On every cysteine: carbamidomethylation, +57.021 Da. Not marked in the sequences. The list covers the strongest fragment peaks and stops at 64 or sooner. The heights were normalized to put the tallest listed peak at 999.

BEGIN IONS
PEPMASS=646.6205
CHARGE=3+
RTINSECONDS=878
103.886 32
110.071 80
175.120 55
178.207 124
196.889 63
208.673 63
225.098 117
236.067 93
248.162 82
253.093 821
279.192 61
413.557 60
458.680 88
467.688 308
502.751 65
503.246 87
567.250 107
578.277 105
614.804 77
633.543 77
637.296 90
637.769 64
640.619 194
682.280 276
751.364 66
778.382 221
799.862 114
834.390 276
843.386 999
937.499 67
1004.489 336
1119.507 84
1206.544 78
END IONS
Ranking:
* DHPSSAHSDPESLGGTDTK: 90%
Mods: none | Mass error: -0.1 ppm | Bonds covered: 8 of 18 | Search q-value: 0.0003 | Termini: one end was not made by the enzyme | Stretches of unproven order: D1-H2, P3-S4, S5-H7, P10-E11, S12-L13, G14-D17, T18-K19
Annotation:
- immonium H, 110.07
- a2, 225.10
- y2, 248.16
- b2, 253.09
- b9-H2O²⁺, 458.68
- b9²⁺, 467.69
- y10²⁺, 502.75
- y5-H2O, 503.25
- internal-PSSAHS, 567.25
- y6, 578.28
- parent-H2O³⁺, 640.62
- y15²⁺, 751.36
- y8, 778.38
- y17-H2O²⁺, 834.39
- y17²⁺, 843.39
- y10, 1004.49
- y11, 1119.51
- y12, 1206.54

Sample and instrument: Recorded for this sample: run type: standard; material: synthetic tryptic peptide pool. MS/MS on Orbitrap Fusion ETD, fragmentation by HCD. Sample: chemically synthesised peptides.